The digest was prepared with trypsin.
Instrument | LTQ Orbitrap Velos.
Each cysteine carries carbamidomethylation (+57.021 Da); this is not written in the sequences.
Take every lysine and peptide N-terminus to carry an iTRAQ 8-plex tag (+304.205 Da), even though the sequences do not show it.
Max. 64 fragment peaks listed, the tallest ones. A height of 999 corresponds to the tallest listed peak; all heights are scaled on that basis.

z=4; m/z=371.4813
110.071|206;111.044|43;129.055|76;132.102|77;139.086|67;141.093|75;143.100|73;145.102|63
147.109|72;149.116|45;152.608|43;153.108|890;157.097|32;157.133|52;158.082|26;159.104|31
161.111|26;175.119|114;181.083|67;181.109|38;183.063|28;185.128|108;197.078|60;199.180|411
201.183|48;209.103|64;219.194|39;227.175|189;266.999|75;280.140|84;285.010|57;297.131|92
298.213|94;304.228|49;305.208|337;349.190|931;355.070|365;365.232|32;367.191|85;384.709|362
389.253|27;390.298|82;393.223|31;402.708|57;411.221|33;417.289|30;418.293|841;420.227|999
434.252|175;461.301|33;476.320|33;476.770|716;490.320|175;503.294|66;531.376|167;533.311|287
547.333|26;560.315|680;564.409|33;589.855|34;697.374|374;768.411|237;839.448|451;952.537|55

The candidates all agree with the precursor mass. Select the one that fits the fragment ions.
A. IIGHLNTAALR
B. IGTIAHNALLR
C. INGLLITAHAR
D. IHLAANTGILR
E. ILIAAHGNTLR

Chosen: E (ILIAAHGNTLR). The b and y ion matches total 6 for A, 3 for B, 3 for C, 3 for D and 15 for E.

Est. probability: 99%
Fragment ions: 110.071 H immonium, 157.133 int IA-28, 175.119 y_1, 181.109 int AH-28, 185.128 int IA, 199.180 int LI-28, 209.103 int AH, 227.175 int LI, 280.140 int AAH, 298.213 int LIA, 349.190 y_6^2, 384.709 y_7^2, 389.253 y_3, 390.298 a_1, 393.223 int IAAH, 411.221 y_8-18^2, 418.293 b_1, 420.227 y_8^2, 476.770 y_9^2, 503.294 y_4, 531.376 b_2, 533.311 y_10^2, 560.315 y_5, 697.374 y_6, 768.411 y_7, 839.448 y_8, 952.537 y_9